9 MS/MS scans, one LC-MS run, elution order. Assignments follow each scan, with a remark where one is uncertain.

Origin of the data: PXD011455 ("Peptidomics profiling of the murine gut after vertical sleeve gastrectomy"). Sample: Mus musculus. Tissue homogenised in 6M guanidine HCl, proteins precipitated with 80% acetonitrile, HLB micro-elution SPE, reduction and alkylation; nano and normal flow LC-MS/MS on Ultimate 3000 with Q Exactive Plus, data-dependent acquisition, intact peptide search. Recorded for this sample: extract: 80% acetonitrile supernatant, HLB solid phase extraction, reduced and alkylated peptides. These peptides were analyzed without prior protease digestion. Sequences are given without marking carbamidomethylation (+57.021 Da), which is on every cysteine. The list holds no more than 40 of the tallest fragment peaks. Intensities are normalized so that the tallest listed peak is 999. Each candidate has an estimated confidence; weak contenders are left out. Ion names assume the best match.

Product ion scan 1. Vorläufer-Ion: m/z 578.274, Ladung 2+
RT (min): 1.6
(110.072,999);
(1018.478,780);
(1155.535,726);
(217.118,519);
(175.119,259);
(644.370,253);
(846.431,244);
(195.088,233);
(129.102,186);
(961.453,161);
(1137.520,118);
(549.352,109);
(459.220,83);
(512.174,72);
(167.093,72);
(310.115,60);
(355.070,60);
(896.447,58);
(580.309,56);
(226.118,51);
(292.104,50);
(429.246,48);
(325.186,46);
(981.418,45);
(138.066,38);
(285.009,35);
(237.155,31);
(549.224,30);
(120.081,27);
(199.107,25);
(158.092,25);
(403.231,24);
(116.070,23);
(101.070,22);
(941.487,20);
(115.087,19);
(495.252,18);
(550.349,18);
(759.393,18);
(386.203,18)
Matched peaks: [(175.119, "y1 +R"), (403.231, "y3 +LD"), (644.370, "y5 +LQ"), (759.393, "y6 +D"), (846.431, "y7 +S"), (961.453, "y8 +D"), (1018.478, "y9 +G"), (195.088, "b2 +HG"), (310.115, "b3 +D"), (512.174, "b5 +SD"), (981.418, "b9"), (158.092, "y1-NH3"), (386.203, "y3-NH3"), (292.104, "b3-H2O"), (167.093, "a2"), (1155.535, "precursor"), (101.070, "imm Q"), (110.072, "imm H")]
Match: HGDSDLQLDR 99%
Modifications: none; Neutral mass: 1154.533 Da

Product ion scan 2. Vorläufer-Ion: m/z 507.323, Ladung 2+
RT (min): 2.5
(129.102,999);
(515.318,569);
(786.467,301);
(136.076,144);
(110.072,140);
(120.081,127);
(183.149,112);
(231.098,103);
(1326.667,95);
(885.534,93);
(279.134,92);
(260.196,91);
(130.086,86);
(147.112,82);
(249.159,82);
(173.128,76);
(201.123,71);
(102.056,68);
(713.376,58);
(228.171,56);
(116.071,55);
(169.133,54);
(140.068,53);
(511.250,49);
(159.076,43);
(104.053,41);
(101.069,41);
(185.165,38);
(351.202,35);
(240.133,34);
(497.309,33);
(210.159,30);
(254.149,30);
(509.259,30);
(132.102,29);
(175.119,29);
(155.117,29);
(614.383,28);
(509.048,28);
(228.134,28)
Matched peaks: [(147.112, "y1 +K"), (260.196, "y2 +L"), (515.318, "y5 +PGT"), (614.383, "y6 +V"), (786.467, "y8 +AT"), (885.534, "y9 +V"), (228.171, "b2 +KV"), (129.102, "y1-H2O"), (130.086, "y1-NH3"), (497.309, "y5-H2O"), (249.159, "y5-H2O^2"), (210.159, "b2-H2O"), (254.149, "int. VPG")]
Match: KVATVPGTLK 98%
Modifications: none; Neutral mass: 1012.631 Da

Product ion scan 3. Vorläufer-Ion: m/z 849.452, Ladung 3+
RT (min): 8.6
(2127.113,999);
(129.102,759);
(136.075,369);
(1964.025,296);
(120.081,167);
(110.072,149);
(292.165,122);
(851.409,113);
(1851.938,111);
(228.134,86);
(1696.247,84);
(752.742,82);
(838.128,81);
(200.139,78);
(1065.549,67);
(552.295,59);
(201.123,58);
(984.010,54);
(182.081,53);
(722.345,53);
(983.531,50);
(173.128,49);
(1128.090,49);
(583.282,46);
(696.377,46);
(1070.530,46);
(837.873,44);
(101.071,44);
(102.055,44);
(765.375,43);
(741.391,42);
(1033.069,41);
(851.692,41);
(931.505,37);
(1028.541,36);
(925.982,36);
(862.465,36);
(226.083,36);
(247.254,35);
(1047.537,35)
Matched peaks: [(552.295, "y4"), (925.982, "y14^2"), (1964.025, "y15 +I"), (2127.113, "y16 +Y"), (1128.090, "y17^2 +K"), (583.282, "b5"), (696.377, "b6 +I"), (1047.537, "b17^2"), (931.505, "b15-H2O^2"), (101.071, "a2"), (292.165, "int. YK"), (102.055, "imm E"), (120.081, "imm F"), (136.075, "imm Y")]
Match: GAYKYIQELWRKKQSDVMRF 90%
Modifications: none; Neutral mass: 2545.334 Da

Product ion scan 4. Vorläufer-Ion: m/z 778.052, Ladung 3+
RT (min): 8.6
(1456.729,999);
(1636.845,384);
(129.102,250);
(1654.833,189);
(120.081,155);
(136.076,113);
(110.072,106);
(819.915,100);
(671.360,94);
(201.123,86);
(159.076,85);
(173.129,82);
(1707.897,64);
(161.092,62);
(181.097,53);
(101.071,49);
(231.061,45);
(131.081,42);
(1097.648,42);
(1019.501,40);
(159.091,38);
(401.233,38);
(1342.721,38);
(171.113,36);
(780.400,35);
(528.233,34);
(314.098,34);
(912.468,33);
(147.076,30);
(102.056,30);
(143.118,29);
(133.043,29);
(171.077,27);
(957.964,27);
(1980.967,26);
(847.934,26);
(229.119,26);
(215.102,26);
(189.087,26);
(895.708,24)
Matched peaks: [(161.092, "y2 +AA"), (401.233, "b3 +RMI"), (201.123, "b3^2"), (1097.648, "b10"), (671.360, "b12^2 +ED"), (1456.729, "b13 +D"), (1654.833, "b15 +PT"), (1636.845, "b15-H2O"), (131.081, "int. SA-CO"), (143.118, "int. LG-CO"), (159.076, "int. SA"), (171.077, "int. TS-H2O"), (171.113, "int. LG"), (189.087, "int. TS"), (215.102, "int. VD"), (229.119, "int. ID"), (231.061, "int. DD"), (528.233, "int. PTVDD"), (102.056, "imm E")]
Match: RMIKLGLGIDEDDPTVDDTSAA 90%
Modifications: none; Neutral mass: 2331.134 Da

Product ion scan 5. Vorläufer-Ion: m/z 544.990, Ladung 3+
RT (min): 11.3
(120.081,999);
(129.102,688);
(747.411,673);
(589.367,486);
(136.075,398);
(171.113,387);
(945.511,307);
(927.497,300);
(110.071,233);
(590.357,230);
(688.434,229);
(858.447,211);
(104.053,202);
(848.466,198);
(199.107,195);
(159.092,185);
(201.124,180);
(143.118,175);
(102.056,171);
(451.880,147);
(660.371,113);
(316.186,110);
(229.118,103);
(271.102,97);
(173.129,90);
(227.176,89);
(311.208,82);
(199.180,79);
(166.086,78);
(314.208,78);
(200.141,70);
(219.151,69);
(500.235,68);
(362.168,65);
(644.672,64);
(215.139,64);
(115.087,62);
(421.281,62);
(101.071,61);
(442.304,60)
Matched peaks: [(166.086, "y1 +F"), (660.371, "y6"), (747.411, "y7 +S"), (848.466, "y8 +T"), (945.511, "y9 +P"), (442.304, "b4"), (589.367, "b5 +F"), (688.434, "b6 +V"), (927.497, "y9-H2O"), (199.107, "b2-NH3"), (311.208, "b3-H2O"), (143.118, "int. GL-CO"), (171.113, "int. GL"), (173.129, "int. SI-CO"), (199.180, "int. IL-CO"), (201.124, "int. SI"), (227.176, "int. IL"), (314.208, "int. SIL"), (120.081, "imm F")]
Match: KSILFVPTSAPRGLF 99%
Modifications: none; Neutral mass: 1631.948 Da

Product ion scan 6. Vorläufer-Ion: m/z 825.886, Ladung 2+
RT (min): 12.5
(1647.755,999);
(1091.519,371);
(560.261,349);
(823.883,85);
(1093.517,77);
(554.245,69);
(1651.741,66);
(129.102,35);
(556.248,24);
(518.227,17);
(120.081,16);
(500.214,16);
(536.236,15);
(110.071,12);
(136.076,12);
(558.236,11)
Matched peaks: nothing assigned
Match: no peptide assigned
Neutral mass: 1649.757 Da

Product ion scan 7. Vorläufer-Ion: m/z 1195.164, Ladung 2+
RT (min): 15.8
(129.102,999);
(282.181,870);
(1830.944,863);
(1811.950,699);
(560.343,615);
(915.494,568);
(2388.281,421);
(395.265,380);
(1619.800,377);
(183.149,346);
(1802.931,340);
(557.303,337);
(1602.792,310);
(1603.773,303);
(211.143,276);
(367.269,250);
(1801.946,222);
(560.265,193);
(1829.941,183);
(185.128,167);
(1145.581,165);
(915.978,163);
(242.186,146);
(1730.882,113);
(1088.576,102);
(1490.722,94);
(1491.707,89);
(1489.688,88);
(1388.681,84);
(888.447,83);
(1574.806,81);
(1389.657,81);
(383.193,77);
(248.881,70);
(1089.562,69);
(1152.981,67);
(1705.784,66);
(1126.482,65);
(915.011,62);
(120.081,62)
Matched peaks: [(560.343, "y5"), (557.303, "b5"), (888.447, "b8 +PSF"), (1088.576, "b10 +SL"), (1145.581, "b11 +G"), (1388.681, "b13 +NE"), (1489.688, "b14 +T"), (1602.792, "b15 +L"), (1730.882, "b16 +K"), (1829.941, "b17 +V"), (915.494, "b17^2"), (383.193, "b4-H2O"), (1811.950, "b17-H2O"), (1574.806, "a15"), (282.181, "int. PLA"), (395.265, "int. PLAL"), (120.081, "imm F")]
Match: [Acetyl]-ASTVRPSFSLGNETLKVPLALF 90%
Modifications: acetylation on the N-terminus; Neutral mass: 2388.313 Da

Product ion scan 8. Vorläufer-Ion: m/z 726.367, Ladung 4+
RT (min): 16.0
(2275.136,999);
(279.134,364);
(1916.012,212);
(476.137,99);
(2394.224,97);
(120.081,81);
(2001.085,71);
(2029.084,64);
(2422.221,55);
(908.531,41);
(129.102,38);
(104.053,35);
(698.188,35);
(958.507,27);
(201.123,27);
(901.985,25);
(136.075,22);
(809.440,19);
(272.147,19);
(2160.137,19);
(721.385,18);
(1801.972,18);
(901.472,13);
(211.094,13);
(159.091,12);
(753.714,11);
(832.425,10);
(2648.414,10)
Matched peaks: [(279.134, "y2 +PY"), (809.440, "b7"), (908.531, "b8 +V"), (1801.972, "b15"), (901.472, "b15^2"), (1916.012, "b16 +N"), (958.507, "b16^2"), (2029.084, "b17 +I"), (2160.137, "b18 +M"), (2275.136, "b19 +D"), (2422.221, "b20 +F"), (201.123, "a2"), (2001.085, "a17"), (2394.224, "a20"), (104.053, "imm M"), (120.081, "imm F"), (136.075, "imm Y"), (159.091, "imm W")]
Match: DLLRPDVVLETAWRHNIMDFAMPY 90%
Modifications: none; Neutral mass: 2901.439 Da

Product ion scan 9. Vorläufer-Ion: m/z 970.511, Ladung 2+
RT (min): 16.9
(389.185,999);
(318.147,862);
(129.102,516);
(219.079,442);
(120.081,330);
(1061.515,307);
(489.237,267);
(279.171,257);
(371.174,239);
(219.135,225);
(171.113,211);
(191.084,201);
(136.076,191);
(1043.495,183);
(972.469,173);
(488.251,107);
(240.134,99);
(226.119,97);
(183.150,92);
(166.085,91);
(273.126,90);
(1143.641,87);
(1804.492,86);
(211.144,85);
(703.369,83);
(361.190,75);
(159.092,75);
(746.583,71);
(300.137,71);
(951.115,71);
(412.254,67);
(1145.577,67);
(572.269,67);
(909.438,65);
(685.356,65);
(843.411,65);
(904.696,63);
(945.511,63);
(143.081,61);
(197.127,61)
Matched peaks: [(166.085, "y1 +F"), (279.171, "y2 +I"), (219.079, "b2 +SM"), (318.147, "b3 +V"), (389.185, "b4 +A"), (488.251, "b5 +V"), (300.137, "b3-H2O"), (371.174, "b4-H2O"), (191.084, "a2"), (361.190, "a4"), (171.113, "int. VA"), (183.150, "int. PL-CO"), (197.127, "int. VP"), (211.144, "int. PL"), (489.237, "int. PLYD"), (703.369, "int. PLYDTL"), (120.081, "imm F"), (136.076, "imm Y")]
Match: SMVAVPLYDTLGTEAIIF 90%
Modifications: none; Neutral mass: 1939.007 Da